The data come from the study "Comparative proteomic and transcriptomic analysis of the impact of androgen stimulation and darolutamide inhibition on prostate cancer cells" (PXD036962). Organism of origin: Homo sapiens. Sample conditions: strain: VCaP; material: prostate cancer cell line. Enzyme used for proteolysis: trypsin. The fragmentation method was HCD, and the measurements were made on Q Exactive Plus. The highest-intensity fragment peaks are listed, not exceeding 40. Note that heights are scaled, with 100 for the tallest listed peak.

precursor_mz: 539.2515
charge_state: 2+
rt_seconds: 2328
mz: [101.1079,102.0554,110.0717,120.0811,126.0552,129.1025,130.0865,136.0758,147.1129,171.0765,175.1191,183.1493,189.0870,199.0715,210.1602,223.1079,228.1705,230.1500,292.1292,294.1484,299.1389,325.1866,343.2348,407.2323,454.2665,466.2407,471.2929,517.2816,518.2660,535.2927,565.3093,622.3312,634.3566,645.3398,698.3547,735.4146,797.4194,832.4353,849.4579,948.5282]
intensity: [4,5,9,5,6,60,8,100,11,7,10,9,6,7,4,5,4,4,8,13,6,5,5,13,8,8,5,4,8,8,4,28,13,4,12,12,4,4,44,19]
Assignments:
| m/z | ion |
|---|---|
| 101.1079 | imm K |
| 102.0554 | a1 |
| 129.1025 | y1-H2O |
| 130.0865 | y1-NH3 |
| 136.0758 | imm Y |
| 147.1129 | y1 |
| 189.0870 | a2 |
| 199.0715 | b2-H2O |
| 230.1500 | y2-CH4SO |
| 294.1484 | y2 |
| 343.2348 | y3-CH4SO |
| 407.2323 | y3 |
| 471.2929 | y4-CH4SO |
| 517.2816 | y4-H2O |
| 518.2660 | y4-NH3 |
| 535.2927 | y4 |
| 634.3566 | y5-CH4SO |
| 698.3547 | y5 |
| 797.4194 | y6-CH4SO |
Top candidate: ESYYQLM[Oxidation]K, probability 0.99
Modified residues: oxidation on M7
Molecular formula: C48H72N10O16S
Backbone bonds with an ion: 5 of 7
Protein match: Spermidine synthase (SRM, P19623)
Position in protein: 187-194
Precursor neutral mass: 1076.488 Da
Order not fixed by the main ion series: E1-Y3
Apparently also in the isolation window: KVNLGVGAYR/2 at m/z 538.82, with y1 175.1191, b2 228.1705, y4 466.2407, y5 565.3093, y6 622.3312, y7 735.4146, y8 849.4579, y9 948.5282